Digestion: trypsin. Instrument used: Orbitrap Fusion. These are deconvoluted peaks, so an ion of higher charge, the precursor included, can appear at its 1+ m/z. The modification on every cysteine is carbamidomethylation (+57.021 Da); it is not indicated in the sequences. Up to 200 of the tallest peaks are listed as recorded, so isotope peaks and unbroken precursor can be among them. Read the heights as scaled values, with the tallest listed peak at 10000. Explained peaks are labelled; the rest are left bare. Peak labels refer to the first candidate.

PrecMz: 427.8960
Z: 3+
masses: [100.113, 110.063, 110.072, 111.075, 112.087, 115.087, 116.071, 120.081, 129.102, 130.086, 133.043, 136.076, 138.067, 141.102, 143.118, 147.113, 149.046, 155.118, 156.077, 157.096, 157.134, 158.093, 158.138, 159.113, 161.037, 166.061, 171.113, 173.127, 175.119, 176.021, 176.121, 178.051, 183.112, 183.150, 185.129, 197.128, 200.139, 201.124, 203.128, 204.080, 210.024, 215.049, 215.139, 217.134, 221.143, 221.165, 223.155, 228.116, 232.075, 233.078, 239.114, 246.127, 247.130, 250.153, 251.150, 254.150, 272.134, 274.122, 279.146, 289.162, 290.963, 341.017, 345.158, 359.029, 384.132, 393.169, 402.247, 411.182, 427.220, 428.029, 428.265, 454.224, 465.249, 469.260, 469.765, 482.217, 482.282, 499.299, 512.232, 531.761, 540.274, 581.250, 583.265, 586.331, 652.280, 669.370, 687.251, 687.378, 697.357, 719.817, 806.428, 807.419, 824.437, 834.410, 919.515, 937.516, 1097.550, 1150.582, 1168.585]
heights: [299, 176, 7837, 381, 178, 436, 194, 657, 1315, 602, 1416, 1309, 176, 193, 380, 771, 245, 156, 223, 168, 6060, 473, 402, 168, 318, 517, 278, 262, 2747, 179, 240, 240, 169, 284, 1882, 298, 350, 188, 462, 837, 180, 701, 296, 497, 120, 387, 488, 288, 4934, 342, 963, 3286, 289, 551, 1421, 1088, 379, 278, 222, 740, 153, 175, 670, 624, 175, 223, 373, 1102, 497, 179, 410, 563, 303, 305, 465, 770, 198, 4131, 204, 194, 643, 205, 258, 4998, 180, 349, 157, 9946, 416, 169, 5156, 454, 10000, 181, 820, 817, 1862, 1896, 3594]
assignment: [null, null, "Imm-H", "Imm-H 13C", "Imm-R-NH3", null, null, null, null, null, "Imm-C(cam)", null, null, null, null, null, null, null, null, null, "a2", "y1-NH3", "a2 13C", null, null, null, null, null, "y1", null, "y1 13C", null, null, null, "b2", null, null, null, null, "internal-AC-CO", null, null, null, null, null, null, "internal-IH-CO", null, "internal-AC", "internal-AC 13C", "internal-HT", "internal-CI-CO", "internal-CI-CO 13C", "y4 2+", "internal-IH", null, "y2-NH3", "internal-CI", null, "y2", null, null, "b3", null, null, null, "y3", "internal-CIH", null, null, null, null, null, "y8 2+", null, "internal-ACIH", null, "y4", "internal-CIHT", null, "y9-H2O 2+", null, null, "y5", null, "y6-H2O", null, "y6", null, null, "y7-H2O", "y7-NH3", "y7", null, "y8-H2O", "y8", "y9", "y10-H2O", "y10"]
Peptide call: LACIHTSPLNR - 99%
Monoisotopic mass: 1280.6659 Da
Protein: Sperm acrosome membrane-associated protein 1 (SPACA1, Q9HBV2)
Protein positions: 136-146
Residues the ladder does not order: none